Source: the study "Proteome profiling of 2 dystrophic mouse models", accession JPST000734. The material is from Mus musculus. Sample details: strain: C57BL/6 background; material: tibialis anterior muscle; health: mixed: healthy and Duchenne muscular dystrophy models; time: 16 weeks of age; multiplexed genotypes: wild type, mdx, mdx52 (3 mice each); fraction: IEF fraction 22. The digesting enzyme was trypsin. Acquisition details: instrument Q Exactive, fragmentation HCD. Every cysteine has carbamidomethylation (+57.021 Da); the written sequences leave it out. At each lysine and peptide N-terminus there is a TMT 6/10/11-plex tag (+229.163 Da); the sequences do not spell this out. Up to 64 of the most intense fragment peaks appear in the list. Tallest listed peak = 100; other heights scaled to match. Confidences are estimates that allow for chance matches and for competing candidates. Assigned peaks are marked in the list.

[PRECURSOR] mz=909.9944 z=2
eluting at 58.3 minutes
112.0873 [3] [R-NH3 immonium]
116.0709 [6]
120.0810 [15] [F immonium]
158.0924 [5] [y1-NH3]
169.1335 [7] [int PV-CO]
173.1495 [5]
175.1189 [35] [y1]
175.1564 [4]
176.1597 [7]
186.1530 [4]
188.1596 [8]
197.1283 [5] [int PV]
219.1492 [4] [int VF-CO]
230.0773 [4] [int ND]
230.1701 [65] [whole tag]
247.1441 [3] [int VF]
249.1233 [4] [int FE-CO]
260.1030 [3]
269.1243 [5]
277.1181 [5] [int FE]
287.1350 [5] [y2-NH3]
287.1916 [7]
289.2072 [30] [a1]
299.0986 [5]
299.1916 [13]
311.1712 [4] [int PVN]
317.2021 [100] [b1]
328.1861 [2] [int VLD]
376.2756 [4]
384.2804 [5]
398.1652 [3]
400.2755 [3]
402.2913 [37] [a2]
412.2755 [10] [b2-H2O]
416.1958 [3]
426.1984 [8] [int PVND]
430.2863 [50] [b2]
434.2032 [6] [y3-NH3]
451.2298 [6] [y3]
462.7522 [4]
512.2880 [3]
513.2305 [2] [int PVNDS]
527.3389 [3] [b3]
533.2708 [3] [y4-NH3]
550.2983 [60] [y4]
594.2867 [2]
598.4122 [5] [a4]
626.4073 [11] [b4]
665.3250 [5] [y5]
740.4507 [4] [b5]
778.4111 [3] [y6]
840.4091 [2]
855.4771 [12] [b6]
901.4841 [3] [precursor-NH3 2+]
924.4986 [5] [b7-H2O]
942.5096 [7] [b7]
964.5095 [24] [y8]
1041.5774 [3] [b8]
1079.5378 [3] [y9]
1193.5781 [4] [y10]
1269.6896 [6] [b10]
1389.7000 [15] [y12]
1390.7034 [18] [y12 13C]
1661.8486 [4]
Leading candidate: SLPVNDSVLDVFER 0.99
Modified residues: only the fixed ones
Elemental formula: C78[13C]4H132N19[15N]O26
Monoisotopic mass: 1817.9726 Da
Matched intensity: 86%
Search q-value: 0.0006
Protein match: Complement component C8 gamma chain (C8g, Q8VCG4)
Position in protein: 154-167
Protein's organism: Mus musculus
Observed mass: 1817.974 Da
Order not shown by the fragments: F12-E13